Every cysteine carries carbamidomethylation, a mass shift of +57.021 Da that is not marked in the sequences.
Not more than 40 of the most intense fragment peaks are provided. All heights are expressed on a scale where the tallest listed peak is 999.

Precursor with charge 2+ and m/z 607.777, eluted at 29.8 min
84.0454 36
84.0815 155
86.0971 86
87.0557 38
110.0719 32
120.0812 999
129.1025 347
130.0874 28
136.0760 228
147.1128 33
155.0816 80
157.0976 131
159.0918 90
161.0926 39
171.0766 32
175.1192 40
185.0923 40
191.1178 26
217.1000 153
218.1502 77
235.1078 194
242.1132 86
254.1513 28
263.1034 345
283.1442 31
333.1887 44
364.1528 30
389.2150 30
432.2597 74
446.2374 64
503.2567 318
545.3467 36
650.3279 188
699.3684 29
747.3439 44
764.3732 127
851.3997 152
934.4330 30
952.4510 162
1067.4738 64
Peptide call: FDTSNFGGGNAK
Match confidence: confident, 99%
Modifications: none | Molecular formula: C52H75N15O19 | Explained intensity: 72% | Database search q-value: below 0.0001 | Neutral mass: 1213.539 Da | Order not shown by the fragments: G9-N10
Peak identities: 84.08 (imm K-17), 87.06 (imm N), 120.08 (imm F), 129.10 (y1-18), 130.09 (y1-17), 147.11 (y1), 218.15 (y2), 235.11 (a2), 263.10 (b2), 364.15 (b3), 389.22 (y4), 446.24 (y5), 503.26 (y6), 650.33 (y7), 747.34 (y8-17), 764.37 (y8), 851.40 (y9), 934.43 (y10-18), 952.45 (y10), 1067.47 (y11)

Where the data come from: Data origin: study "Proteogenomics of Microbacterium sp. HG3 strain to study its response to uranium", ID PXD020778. Sample species: Microbacterium sp. The digestion used trypsin. Recorded on Q Exactive HF.